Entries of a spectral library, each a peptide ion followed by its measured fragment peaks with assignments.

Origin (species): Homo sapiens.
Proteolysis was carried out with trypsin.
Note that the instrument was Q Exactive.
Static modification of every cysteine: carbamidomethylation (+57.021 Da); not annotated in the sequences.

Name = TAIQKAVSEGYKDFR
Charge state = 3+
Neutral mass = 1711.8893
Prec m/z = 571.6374
#m/z | Abund | ion
187.144 | 100 | 
322.186 | 98 | y_2
604.810 | 78 | 
175.118 | 64 | y_1
136.075 | 58 | imm(Y)
201.123 | 58 | 
742.834 | 48 | 
145.097 | 46 | a_2
749.856 | 46 | 
749.354 | 40 | 
173.092 | 39 | b_2
215.138 | 36 | 
1001.466 | 30 | y_8
650.335 | 30 | y_11++
143.118 | 30 | 
1171.570 | 24 | y_10
785.391 | 23 | y_6
147.112 | 23 | 
694.307 | 21 | 
705.853 | 21 | y_12-NH3++
185.164 | 18 | 
157.133 | 18 | 
240.133 | 18 | 
242.149 | 17 | 
130.086 | 16 | 
1100.534 | 15 | y_9
214.590 | 14 | 
628.377 | 14 | 
629.786 | 13 | 
495.559 | 13 | 
213.159 | 13 | 
244.165 | 13 | 
914.430 | 13 | y_7
596.299 | 12 | 
239.150 | 12 | 
586.289 | 12 | y_10++
539.826 | 12 | 
437.213 | 12 | y_3
884.482 | 11 | 
900.474 | 11 | 
565.310 | 11 | y_4
543.314 | 10 | 
705.359 | 10 | y_12-H2O++
229.117 | 10 | 
916.471 | 9 | 
899.492 | 9 | 
243.133 | 9 | 
978.486 | 8 | 
507.752 | 8 | 
843.445 | 8 | 
373.206 | 8 | 
470.904 | 7 | 
850.391 | 7 | 
393.198 | 7 | y_6++
300.154 | 6 | 
931.470 | 5 | 
304.160 | 5 | 
442.743 | 5 | 
807.429 | 5 | 
972.488 | 5 | 
1299.663 | 4 | y_11
410.238 | 4 | 
830.455 | 4 | 
311.170 | 4 | 
$$$$
Confidence: near certain